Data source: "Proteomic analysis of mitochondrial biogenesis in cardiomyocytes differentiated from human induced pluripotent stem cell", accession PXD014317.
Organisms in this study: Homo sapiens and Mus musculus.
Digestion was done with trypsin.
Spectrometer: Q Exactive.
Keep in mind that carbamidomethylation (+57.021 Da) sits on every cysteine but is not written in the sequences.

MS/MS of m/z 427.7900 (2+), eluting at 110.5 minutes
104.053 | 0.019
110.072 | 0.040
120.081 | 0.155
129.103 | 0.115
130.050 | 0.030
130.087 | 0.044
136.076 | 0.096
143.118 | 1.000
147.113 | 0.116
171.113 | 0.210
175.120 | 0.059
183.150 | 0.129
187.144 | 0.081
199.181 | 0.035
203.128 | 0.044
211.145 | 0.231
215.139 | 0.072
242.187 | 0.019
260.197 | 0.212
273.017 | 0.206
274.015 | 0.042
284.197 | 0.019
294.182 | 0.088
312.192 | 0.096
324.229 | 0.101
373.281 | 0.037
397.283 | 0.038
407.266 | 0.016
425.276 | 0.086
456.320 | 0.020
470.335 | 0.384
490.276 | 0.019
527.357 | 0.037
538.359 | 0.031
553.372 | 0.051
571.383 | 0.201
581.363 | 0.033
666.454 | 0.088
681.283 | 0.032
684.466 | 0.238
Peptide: GLLTPIIK
Reliability: medium, 65%
Alternatives: GLITPIIK (very low, 30%)
Mass alone cannot separate the I and L versions.
Interpreted peaks (first sequence):
104.053 | 0.019 <?>
110.072 | 0.040 <?>
120.081 | 0.155 <?>
129.103 | 0.115 <y_1-H2O>
130.050 | 0.030 <?>
130.087 | 0.044 <y_1-NH3>
136.076 | 0.096 <?>
143.118 | 1.000 <a_2>
147.113 | 0.116 <y_1>
171.113 | 0.210 <b_2>
175.120 | 0.059 <?>
183.150 | 0.129 <PI-CO internal>
187.144 | 0.081 <LT-CO internal>
199.181 | 0.035 <?>
203.128 | 0.044 <?>
211.145 | 0.231 <PI internal>
215.139 | 0.072 <LT internal>
242.187 | 0.019 <y_2-H2O>
260.197 | 0.212 <y_2>
273.017 | 0.206 <?>
274.015 | 0.042 <?>
284.197 | 0.019 <b_3>
294.182 | 0.088 <LTP-H2O internal>
312.192 | 0.096 <LTP internal>
324.229 | 0.101 <PII internal>
373.281 | 0.037 <y_3>
397.283 | 0.038 <?>
407.266 | 0.016 <?>
425.276 | 0.086 <LLTP internal>
456.320 | 0.020 <?>
470.335 | 0.384 <y_4>
490.276 | 0.019 <?>
527.357 | 0.037 <?>
538.359 | 0.031 <?>
553.372 | 0.051 <y_5-H2O>
571.383 | 0.201 <y_5>
581.363 | 0.033 <?>
666.454 | 0.088 <y_6-H2O>
681.283 | 0.032 <?>
684.466 | 0.238 <y_6>